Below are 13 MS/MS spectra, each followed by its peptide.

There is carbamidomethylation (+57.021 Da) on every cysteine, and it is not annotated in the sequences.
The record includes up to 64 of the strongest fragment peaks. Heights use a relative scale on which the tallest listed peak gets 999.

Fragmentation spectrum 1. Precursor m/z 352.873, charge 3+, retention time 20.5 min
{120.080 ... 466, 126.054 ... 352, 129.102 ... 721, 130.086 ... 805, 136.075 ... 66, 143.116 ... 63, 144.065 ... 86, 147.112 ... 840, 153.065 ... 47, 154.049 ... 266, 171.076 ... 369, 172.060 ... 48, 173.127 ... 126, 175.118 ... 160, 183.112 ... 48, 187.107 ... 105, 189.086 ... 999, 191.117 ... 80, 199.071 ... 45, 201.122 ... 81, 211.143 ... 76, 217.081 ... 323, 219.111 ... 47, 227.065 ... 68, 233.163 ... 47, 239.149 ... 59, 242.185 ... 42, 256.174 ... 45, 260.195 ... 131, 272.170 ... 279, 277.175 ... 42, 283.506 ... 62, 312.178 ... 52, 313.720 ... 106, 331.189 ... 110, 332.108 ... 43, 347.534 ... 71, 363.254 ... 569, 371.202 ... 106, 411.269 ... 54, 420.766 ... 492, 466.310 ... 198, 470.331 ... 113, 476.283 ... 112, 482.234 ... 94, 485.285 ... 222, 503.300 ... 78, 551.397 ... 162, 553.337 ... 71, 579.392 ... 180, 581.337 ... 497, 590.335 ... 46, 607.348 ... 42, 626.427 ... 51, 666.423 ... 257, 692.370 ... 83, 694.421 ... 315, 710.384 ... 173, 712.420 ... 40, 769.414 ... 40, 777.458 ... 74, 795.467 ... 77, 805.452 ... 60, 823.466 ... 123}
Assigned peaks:
mz,ion
129.102,y1-H2O
130.086,y1-NH3
147.112,y1
189.086,a2
199.071,b2-H2O
211.143,internal PL
217.081,b2
242.185,y2-H2O
256.174,internal VR
260.195,y2
313.720,y5++
332.108,b3
363.254,y6++
371.202,internal DVR
420.766,y7++
466.310,internal VRPL
470.331,y4
476.283,y8-H2O++
485.285,y8++
626.427,y5
Top hit: SEDVRPLIK (high)

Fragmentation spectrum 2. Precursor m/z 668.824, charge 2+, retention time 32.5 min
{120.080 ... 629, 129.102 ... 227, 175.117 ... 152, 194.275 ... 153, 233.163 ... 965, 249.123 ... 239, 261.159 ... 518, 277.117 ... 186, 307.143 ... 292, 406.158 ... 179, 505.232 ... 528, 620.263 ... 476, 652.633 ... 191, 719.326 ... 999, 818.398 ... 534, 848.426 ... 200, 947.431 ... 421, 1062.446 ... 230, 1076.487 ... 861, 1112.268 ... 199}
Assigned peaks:
mz,ion
120.080,imm F
175.117,y1
233.163,a2
249.123,internal FE-CO
261.159,b2
277.117,internal FE
406.158,internal FEE
505.232,y4
620.263,y5
719.326,y6
818.398,y7
947.431,y8
1076.487,y9
Top hit: IFEEVVDENSR (high)

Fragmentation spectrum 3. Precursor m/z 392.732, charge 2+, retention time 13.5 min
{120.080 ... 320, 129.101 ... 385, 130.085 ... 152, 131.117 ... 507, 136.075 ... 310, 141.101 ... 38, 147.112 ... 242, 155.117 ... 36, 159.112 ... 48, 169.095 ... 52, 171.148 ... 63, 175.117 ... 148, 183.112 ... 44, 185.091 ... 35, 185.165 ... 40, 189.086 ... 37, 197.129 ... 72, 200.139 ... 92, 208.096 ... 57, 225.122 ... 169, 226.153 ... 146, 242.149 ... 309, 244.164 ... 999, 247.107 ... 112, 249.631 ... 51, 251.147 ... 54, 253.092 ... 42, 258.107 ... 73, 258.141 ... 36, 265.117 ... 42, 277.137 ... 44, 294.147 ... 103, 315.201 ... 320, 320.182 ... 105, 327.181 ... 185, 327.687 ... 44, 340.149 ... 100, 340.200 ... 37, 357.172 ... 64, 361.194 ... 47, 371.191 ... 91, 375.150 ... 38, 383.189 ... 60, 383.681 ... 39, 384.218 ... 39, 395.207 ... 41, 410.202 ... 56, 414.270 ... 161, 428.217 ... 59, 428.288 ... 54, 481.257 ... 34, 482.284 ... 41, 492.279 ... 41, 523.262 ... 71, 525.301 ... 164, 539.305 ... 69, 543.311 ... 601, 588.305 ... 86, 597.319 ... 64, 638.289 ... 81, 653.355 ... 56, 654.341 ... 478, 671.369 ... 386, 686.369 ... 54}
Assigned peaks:
mz,ion
129.101,y1-H2O
130.085,y1-NH3
141.101,internal AP-CO
147.112,y1
169.095,internal AP
225.122,b2-NH3
226.153,y2-H2O
242.149,b2
244.164,y2
258.107,internal QE
315.201,y3
327.181,y6-H2O++
357.172,internal QEV
371.191,b3
384.218,prec-NH3++
414.270,y4
525.301,y5-H2O
543.311,y5
653.355,y6-H2O
654.341,y6-NH3
671.369,y6
Top hit: LQEVAPK (high)

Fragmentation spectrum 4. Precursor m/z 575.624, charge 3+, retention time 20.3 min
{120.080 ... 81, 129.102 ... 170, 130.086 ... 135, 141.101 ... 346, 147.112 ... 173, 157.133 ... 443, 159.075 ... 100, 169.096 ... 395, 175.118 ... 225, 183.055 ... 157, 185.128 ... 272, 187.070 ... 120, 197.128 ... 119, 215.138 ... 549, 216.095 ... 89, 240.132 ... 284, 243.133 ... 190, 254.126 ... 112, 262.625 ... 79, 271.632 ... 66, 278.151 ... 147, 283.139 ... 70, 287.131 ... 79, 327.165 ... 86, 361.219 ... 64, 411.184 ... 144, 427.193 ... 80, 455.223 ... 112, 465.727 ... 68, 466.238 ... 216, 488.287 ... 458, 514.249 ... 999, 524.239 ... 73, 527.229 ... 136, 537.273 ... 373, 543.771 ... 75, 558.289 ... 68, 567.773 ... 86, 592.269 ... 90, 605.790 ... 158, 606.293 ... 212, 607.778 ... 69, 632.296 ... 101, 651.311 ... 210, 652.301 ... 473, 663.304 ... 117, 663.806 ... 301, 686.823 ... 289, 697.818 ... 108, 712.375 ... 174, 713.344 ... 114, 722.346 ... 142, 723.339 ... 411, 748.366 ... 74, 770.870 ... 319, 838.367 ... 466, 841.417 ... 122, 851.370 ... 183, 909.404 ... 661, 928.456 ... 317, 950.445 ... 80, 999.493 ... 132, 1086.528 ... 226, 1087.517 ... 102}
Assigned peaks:
mz,ion
129.102,y1-H2O
130.086,y1-NH3
147.112,y1
157.133,a2
185.128,b2
240.132,internal APA
278.151,y2
287.131,internal ASQ
327.165,internal PAAS
455.223,internal PAASQ
488.287,y4
514.249,y15+++
543.771,y10++
651.311,y12++
686.823,y13++
712.375,y6
713.344,y14-H2O++
722.346,y14++
770.870,y15++
841.417,y7
928.456,y8
999.493,y9
1086.528,y10
Top hit: LAPAASQSASESHPLMK (high)

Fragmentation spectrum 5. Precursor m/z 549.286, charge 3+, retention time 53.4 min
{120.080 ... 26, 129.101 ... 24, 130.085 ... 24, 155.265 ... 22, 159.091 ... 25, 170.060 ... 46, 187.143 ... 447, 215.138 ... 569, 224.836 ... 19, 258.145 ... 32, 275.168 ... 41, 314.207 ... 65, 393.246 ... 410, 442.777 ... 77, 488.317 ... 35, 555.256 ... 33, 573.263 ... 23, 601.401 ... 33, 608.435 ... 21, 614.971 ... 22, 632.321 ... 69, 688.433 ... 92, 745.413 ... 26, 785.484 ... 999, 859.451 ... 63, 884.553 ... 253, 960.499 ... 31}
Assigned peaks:
mz,ion
129.101,y1-H2O
130.085,y1-NH3
159.091,imm W
258.145,y2-NH3
275.168,y2
555.256,b5-H2O
573.263,b5
632.321,y5
745.413,y6
859.451,y7
960.499,y8
Top hit: IGESWITNLDELQK (fairly high)

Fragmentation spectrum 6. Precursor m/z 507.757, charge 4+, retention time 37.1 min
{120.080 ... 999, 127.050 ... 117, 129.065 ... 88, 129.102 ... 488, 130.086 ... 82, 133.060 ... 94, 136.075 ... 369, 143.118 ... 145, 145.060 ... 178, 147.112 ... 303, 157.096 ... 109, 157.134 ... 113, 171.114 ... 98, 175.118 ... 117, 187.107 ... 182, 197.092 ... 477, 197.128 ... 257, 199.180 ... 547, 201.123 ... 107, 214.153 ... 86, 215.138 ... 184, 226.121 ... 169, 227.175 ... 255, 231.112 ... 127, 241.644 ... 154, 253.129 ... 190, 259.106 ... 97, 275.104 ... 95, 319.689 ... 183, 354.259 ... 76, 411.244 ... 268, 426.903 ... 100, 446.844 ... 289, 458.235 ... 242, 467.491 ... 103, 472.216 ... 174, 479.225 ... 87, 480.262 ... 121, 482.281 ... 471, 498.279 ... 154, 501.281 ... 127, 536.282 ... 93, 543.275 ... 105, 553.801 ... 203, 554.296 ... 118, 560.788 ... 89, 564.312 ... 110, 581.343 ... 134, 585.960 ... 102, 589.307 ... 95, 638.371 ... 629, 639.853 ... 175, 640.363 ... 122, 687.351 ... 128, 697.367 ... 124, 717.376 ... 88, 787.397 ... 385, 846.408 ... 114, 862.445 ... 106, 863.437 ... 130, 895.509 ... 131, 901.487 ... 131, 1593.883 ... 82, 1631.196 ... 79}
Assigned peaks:
mz,ion
120.080,imm F
127.050,b2-H2O
145.060,b2
175.118,y1
241.644,y4++
319.689,y6++
411.244,y3
426.903,y12+++
482.281,y4
581.343,y5
585.960,y16+++
638.371,y6
639.853,y12++
895.509,y9
Top hit: GSQFDSQHFVGSIGVAHVR (high)

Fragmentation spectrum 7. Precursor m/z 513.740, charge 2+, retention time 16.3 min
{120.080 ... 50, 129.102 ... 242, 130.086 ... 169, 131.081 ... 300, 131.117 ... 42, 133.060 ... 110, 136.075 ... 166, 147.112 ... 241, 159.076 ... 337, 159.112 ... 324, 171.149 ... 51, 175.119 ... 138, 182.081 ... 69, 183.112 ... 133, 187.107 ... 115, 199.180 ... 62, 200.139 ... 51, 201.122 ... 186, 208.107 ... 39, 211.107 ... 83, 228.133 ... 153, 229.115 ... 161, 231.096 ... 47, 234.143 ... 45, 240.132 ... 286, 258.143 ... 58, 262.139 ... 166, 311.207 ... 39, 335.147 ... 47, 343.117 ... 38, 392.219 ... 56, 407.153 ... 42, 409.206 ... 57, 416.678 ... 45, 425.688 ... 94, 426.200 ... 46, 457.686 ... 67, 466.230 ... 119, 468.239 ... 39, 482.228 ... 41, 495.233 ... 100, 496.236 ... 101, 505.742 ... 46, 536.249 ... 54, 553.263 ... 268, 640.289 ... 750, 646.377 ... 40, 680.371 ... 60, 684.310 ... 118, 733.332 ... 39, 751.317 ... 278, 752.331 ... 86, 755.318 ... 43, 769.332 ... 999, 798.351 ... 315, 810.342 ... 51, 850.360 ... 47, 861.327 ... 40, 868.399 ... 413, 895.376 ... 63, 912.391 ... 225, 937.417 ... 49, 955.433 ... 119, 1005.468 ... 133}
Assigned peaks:
mz,ion
120.080,imm F
129.102,y1-H2O
130.086,y1-NH3
131.081,a2
147.112,y1
159.076,b2
159.112,internal SV-CO
187.107,internal SV
201.122,internal VE-CO
211.107,internal VE-H2O
229.115,internal VE
240.132,b3-H2O
258.143,b3
262.139,y2
407.153,internal SGFD
409.206,y3
466.230,y4
553.263,y5
640.289,y6
751.317,y7-H2O
769.332,y7
868.399,y8
937.417,y9-H2O
955.433,y9
Top hit: ASVESSGFDK (high)

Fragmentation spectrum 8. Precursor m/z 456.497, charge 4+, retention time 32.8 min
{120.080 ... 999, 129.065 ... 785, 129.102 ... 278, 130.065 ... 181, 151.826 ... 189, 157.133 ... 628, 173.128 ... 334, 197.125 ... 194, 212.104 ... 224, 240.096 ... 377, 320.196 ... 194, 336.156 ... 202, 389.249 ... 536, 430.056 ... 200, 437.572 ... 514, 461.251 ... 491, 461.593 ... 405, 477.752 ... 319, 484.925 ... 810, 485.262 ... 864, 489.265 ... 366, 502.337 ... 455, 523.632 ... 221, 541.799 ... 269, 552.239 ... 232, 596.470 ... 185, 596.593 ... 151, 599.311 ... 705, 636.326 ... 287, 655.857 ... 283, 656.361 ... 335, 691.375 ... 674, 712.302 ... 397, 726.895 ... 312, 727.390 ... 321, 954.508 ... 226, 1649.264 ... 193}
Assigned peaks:
mz,ion
240.096,b2-H2O
320.196,y5++
389.249,y3
437.572,y11+++
461.251,y12+++
477.752,y8++
484.925,y13+++
485.262,y13+++ isotope
502.337,y4
541.799,y9++
599.311,y10++
655.857,y11++
656.361,y11++ isotope
691.375,y12++
726.895,y13++
727.390,y13++ isotope
954.508,y8
Top hit: EQLAALDKGEEHLITR (high)

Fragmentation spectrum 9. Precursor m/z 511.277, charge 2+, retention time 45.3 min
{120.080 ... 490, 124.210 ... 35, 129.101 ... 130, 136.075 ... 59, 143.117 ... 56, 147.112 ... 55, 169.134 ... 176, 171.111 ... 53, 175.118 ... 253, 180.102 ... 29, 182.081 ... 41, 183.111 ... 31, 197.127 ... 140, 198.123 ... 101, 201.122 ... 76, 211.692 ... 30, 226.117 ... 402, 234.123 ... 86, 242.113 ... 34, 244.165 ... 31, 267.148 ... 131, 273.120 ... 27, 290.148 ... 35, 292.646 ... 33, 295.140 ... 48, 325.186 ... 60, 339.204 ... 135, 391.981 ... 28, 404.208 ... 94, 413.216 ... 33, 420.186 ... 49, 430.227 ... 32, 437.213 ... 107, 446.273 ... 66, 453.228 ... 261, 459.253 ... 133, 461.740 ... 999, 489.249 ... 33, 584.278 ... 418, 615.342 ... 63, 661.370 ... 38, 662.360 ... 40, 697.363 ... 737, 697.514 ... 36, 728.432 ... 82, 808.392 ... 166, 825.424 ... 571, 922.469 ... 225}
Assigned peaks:
mz,ion
120.080,imm F
169.134,a2
175.118,y1
197.127,b2
198.123,internal PQ-CO
226.117,internal PQ
267.148,internal FF-CO
273.120,y2-NH3
290.148,y2
292.646,y4++
295.140,internal FF
325.186,b3
339.204,internal PQL
404.208,y6-H2O++
413.216,y6++
420.186,y3-NH3
437.213,y3
453.228,y7-NH3++
461.740,y7++
584.278,y4
697.363,y5
808.392,y6-NH3
825.424,y6
922.469,y7
Top hit: VPQLFFDR (high)

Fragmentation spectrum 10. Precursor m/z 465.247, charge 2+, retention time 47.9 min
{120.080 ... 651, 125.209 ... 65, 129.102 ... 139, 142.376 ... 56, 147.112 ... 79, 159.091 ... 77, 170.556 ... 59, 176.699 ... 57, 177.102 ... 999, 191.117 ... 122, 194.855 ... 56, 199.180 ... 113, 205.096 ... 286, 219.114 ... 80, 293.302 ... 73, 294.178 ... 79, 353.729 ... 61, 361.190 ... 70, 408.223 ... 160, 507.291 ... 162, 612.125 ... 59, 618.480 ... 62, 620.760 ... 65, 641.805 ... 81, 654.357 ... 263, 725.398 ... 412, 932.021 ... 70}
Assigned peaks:
mz,ion
120.080,imm F
129.102,y1-H2O
147.112,y1
177.102,a2
191.117,internal FA-CO
205.096,b2
219.114,internal FA
294.178,y2
408.223,y3
507.291,y4
654.357,y5
725.398,y6
Top hit: GFAFVNFK (high)

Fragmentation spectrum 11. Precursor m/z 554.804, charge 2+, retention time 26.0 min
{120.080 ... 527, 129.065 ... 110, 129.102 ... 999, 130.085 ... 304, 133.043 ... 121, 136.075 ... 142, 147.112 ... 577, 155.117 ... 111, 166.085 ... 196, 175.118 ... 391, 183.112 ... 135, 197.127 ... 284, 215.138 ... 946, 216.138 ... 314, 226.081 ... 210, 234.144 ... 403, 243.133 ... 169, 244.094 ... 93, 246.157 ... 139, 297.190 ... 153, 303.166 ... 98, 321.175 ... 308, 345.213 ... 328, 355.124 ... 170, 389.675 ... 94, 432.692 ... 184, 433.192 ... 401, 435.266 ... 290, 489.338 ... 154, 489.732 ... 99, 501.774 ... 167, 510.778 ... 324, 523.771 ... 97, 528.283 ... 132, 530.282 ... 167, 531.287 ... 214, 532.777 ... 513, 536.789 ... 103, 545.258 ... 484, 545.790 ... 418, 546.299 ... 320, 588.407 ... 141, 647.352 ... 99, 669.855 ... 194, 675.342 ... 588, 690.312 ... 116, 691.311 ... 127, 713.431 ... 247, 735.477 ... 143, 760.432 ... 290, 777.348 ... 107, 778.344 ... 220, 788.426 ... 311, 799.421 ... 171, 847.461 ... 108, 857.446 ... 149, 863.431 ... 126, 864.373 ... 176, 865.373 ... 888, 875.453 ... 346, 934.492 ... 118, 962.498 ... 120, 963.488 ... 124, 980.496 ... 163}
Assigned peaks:
mz,ion
120.080,imm F
129.102,y1-H2O
130.085,y1-NH3
147.112,y1
216.138,y2-H2O
234.144,y2
303.166,y3-H2O
321.175,y3
528.283,b4
545.790,prec-H2O++
647.352,a5
675.342,b5
760.432,a6
788.426,b6
847.461,a7
857.446,b7-H2O
875.453,b7
934.492,y8-H2O
962.498,b8
Top hit: REELFLSSK (high)

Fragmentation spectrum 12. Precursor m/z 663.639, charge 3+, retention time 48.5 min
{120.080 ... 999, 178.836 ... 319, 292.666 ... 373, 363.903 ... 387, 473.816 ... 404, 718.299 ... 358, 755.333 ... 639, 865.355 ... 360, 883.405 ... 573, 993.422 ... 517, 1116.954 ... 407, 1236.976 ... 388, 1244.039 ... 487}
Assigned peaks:
mz,ion
120.080,imm F
718.299,b6
755.333,y5
865.355,b7
883.405,y6
993.422,b8
Top hit: EREDTSFQLQCIFCR (fairly high)

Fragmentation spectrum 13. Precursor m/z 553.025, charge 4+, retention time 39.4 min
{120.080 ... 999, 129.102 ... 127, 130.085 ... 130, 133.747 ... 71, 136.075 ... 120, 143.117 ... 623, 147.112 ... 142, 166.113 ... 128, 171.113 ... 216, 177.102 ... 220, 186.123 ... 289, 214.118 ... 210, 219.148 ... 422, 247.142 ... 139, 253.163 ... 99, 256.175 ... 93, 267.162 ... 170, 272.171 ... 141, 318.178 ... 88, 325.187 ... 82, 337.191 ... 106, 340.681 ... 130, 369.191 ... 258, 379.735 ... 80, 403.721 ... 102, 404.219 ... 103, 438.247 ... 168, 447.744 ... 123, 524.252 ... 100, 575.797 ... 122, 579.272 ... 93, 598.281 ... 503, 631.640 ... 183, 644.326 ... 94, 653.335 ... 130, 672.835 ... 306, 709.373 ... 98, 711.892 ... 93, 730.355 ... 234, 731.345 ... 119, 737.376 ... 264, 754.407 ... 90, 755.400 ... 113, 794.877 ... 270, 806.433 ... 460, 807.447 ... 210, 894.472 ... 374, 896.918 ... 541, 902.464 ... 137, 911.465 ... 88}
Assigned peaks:
mz,ion
120.080,imm F
136.075,imm Y
143.117,a2
166.113,y2++
171.113,b2
186.123,internal NV-CO
214.118,internal NV
219.148,internal VF-CO
247.142,internal VF
318.178,b3
575.797,y10++
579.272,y15+++
598.281,y16+++
644.326,y11++
672.835,y12++
730.355,y13++
794.877,y14++
896.918,y16++
Top hit: AVFVGFEDGHVAAYNVSDRR (high)

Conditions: In terms of species, the sample is from Caenorhabditis elegans. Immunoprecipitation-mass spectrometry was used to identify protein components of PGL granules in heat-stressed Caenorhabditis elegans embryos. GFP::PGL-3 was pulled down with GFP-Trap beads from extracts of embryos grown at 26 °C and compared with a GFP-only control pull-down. Embryo extracts incubated with GFP-Trap beads, washed, boiled in SDS buffer, SDS-PAGE and in-gel digestion; nanoLC (C18, 73-min gradient) on Orbitrap Exploris 480 with FAIMS Pro (CV -45/-65), DDA, label-free quantification. Experimental condition: material: embryos; treatment: heat stress (26 °C); extract: GFP-Trap immunoprecipitation. For digestion, trypsin was used. Peptides were fragmented with HCD and the spectra were recorded on Orbitrap Exploris 480.